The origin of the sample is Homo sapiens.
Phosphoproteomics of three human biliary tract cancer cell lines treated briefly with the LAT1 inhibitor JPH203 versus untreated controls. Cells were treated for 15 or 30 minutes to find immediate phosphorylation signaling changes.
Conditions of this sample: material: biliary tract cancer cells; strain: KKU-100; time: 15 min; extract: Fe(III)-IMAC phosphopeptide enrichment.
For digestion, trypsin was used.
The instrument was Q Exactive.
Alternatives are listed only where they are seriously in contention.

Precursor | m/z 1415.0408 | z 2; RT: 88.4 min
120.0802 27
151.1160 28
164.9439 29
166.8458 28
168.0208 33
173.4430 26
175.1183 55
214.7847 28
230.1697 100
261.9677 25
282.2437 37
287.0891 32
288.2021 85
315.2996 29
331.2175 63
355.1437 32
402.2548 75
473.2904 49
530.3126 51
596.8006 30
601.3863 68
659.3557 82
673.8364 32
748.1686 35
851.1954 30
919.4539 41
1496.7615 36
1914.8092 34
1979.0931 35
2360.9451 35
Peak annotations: y_1 at 175.1183, tag ion at 230.1697, y_2 at 288.2021, b_1 at 331.2175, b_2 at 402.2548, b_3 at 473.2904, b_4 at 530.3126, b_5 at 659.3557, y_7 at 919.4539
Top hit: [TMT6plex]-TAAGEY[Phospho]DS[Phospho]VSES[Phospho]EDEEMLEIR
Confidence: very low
Close rivals: [TMT6plex]-TAAGEYDS[Phospho]VS[Phospho]ES[Phospho]EDEEMLEIR (very low); [TMT6plex]-TAAGEY[Phospho]DS[Phospho]VS[Phospho]ESEDEEMLEIR (very low); [TMT6plex]-TAAGEY[Phospho]DSVS[Phospho]ES[Phospho]EDEEMLEIR (very low)
Taxon: Homo sapiens